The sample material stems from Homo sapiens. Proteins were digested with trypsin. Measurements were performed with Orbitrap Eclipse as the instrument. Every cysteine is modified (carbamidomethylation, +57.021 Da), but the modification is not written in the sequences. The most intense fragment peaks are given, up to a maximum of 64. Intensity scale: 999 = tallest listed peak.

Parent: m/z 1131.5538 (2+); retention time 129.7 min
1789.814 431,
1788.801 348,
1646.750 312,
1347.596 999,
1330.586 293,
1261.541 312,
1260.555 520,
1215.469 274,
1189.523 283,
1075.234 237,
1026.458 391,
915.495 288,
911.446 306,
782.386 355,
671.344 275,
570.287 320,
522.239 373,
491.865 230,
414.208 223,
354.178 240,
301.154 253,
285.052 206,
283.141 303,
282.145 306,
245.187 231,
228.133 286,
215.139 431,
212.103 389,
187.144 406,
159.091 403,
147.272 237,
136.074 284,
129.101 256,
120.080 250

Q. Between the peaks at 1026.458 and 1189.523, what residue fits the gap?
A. Spacing 163.065 -> tyrosine (Y), residue mass 163.063.

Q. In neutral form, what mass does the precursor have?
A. The calculation (m/z − 1.00728) × 2 returns 2261.093 Da.

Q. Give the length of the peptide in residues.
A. 20 amino acid residues.

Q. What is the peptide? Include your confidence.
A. MKFDIFEDYASPTTAAQTLL - very strong, 99%

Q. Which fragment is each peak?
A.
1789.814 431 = b_16 13C,
1788.801 348 = b_16,
1646.750 312 = b_14,
1347.596 999 = b_11,
1330.586 293 = b_11-17,
1261.541 312 = ?,
1260.555 520 = b_10,
1215.469 274 = ?,
1189.523 283 = b_9,
1075.234 237 = ?,
1026.458 391 = b_8,
915.495 288 = ?,
911.446 306 = b_7,
782.386 355 = b_6,
671.344 275 = ?,
570.287 320 = PTTAAQ internal,
522.239 373 = b_4,
491.865 230 = ?,
414.208 223 = ?,
354.178 240 = ?,
301.154 253 = ?,
285.052 206 = ?,
283.141 303 = ?,
282.145 306 = ?,
245.187 231 = y_2,
228.133 286 = ?,
215.139 431 = TL internal,
212.103 389 = ?,
187.144 406 = TL-28 internal,
159.091 403 = ?,
147.272 237 = ?,
136.074 284 = imm Y,
129.101 256 = ?,
120.080 250 = imm F

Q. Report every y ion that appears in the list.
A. y2.

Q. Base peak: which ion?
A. m/z 1347.596 is assigned as b_11, that is, the first 11 residues (MKFDIFEDYAS), charge 1+.

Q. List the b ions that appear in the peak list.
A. b4, b6, b7, b8, b9, b10, b11, b14 and b16.

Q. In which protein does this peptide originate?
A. Importin-8 (IPO8, O15397), residues 379 to 398.